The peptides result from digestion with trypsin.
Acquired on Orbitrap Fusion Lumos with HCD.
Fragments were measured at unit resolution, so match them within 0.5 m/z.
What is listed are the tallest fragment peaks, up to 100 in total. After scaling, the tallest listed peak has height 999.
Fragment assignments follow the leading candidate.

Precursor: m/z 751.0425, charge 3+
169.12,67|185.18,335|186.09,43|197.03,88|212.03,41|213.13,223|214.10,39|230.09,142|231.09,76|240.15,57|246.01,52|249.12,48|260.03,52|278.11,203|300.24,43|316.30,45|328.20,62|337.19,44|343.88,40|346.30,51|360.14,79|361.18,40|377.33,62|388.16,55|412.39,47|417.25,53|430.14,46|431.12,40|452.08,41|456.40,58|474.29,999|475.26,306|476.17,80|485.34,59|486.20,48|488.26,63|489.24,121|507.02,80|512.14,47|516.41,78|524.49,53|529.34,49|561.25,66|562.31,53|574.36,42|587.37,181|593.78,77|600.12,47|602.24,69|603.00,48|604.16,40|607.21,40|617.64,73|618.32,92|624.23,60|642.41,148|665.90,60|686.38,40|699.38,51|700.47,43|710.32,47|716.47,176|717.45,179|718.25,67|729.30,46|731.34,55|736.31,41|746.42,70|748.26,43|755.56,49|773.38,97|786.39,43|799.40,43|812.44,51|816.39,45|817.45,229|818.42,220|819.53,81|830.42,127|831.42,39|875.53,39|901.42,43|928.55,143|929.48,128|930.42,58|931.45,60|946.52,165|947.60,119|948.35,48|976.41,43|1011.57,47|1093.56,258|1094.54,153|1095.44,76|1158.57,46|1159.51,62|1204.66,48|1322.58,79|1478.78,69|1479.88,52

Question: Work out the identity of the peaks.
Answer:
278.11  y2
377.33  y3
474.29  y4
587.37  y5
716.47  y6
817.45  y7
946.52  y8
1093.56  y9
1322.58  y11
1478.78  y13
213.13  b2
300.24  b3
642.41  b7
773.38  b8
830.42  b9
1158.57  b12
699.38  y6-NH3
928.55  y8-H2O
812.44  b9-H2O
507.02  b11-H2O^2
185.18  a2
475.26  y4 13C
831.42  b9 13C
947.60  y8 13C
1094.54  y9 13C
1479.88  y13 13C

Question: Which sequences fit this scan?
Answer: {"VISGGPMMGVTQFETEIPVMK": "99%"}